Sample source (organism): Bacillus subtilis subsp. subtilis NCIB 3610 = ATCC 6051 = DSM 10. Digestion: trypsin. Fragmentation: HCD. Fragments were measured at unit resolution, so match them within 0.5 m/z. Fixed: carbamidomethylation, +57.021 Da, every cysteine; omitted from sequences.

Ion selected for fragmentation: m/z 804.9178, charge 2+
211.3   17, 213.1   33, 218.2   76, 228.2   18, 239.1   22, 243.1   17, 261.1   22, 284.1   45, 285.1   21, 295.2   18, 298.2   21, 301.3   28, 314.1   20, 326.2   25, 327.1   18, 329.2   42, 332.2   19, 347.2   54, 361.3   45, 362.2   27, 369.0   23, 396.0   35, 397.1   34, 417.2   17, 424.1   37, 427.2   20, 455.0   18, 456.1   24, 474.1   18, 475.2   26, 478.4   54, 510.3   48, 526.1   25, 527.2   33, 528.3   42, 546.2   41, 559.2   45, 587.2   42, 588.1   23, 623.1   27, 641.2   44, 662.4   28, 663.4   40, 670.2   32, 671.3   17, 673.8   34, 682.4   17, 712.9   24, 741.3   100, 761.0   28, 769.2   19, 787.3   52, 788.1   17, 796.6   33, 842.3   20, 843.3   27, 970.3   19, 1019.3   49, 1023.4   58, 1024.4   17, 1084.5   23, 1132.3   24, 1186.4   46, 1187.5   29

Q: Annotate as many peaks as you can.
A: {"y2-H2O": 228.2, "b3": 284.1, "y3": 347.2, "a4": 369.0, "b5": 526.1, "y12(2+)": 663.4, "y6": 670.2, "y6 isotope": 671.3, "b13(2+)": 682.4, "y8": 842.3, "y9": 970.3}

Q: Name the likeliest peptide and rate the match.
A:
1) APDLELKGDHGETVK | very strong, 99%

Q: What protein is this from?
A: Peroxiredoxin Bcp (ygaF, Q796Y8), residues 9 to 23.

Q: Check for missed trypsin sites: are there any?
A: The chain stayed uncut after K7, which makes 1.

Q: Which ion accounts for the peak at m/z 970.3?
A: Peak at m/z 970.3, assigned y9: the last 9 residues (KGDHGETVK), charge 1+.